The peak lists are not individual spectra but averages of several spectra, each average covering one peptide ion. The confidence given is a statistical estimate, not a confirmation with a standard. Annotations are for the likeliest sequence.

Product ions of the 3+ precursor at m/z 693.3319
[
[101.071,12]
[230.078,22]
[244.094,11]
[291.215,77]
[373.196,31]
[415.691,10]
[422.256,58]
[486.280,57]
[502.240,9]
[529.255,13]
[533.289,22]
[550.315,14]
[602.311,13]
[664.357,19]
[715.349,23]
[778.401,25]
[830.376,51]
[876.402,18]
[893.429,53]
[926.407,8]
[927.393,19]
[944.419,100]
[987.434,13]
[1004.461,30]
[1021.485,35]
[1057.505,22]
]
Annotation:
m/z 291.215: y1 +K[iTRAQ4plex]
m/z 422.256: y2 +M
m/z 550.315: y3 +Q
m/z 664.357: y4 +N
m/z 778.401: y5 +N
m/z 893.429: y6 +D
m/z 1021.485: y7 +Q
m/z 373.196: b2 +[iTRAQ4plex]-NN
m/z 486.280: b3 +I
m/z 715.349: b5 +DN
m/z 830.376: b6 +D
m/z 944.419: b7 +N
m/z 1057.505: b8 +I
m/z 533.289: y3-NH3
m/z 876.402: y6-NH3
m/z 1004.461: y7-NH3
m/z 502.240: y7-H2O++
m/z 926.407: b7-H2O
m/z 927.393: b7-NH3
m/z 230.078: internal DN
m/z 244.094: internal QD
m/z 101.071: imm Q
Proposed sequence: [iTRAQ4plex]-NNIDNDNIQDNNQMK[iTRAQ4plex]
How sure: 0.99
Competing matches: none found
Mods: an iTRAQ 4-plex tag on the N-terminus and an iTRAQ 4-plex tag on K15
Formula: C77[13C]6H136N26[15N]2O32S
Matched intensity: 94%
Stretches of unproven order: N1-N2, D4-N5

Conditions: The sample is from Plasmodium falciparum. For these spectra the fragmentation method was HCD.